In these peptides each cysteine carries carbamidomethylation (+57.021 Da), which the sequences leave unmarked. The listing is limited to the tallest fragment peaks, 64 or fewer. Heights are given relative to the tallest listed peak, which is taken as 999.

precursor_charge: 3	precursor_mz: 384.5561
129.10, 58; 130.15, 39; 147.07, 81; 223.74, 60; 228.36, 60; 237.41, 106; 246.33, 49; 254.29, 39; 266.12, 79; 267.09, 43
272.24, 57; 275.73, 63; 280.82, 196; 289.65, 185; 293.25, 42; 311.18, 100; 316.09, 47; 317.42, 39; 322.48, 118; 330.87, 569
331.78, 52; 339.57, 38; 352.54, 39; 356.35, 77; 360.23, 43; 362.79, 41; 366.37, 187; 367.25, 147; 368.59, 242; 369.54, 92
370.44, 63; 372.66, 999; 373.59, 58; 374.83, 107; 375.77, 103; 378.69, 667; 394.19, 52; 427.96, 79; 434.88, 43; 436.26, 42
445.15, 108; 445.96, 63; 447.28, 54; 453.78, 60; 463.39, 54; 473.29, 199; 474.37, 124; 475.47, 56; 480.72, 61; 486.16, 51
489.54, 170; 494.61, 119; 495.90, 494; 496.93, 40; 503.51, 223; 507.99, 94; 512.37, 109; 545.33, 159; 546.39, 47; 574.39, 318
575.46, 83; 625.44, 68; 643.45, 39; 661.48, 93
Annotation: 378.69 precursor-H2O+++, 574.39 y5, 503.51 b9++, 473.29 y4, 280.82 b5-H2O++, 366.37 a3, 289.65 b5++, 237.41 y4++ or b4-H2O++, 507.99 y9++, 661.48 y6, 575.46 y5 M+1, 147.07 y1, 266.12 b2, 394.19 b3, 360.23 y3
Leading candidate: HKQPSTLNVK
Reliability: confident, 99%
Runners-up: nothing close
Chemical formula: C50H86N16O15 | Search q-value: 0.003 | Source protein: Esterase-like protein (NWMN_2251, A0A0H3KA53) | Residues: 44-53 | Taxon: Staphylococcus aureus | Neutral mass: 1150.646 Da | Order not shown by the fragments: N8-V9

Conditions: The material is from Staphylococcus aureus subsp. aureus str. Newman. Sample details: strain: Newman; material: cells; medium: chemically defined medium without methionine; treatment: methionine addition after methionine deprivation; dose: 10 mM methionine; time: 240 min after methionine addition; method: Orbitrap Elite, label-free. The digest was prepared with trypsin. The data were collected using CID fragmentation. Fragment masses are of low resolution, good to about 0.5 m/z.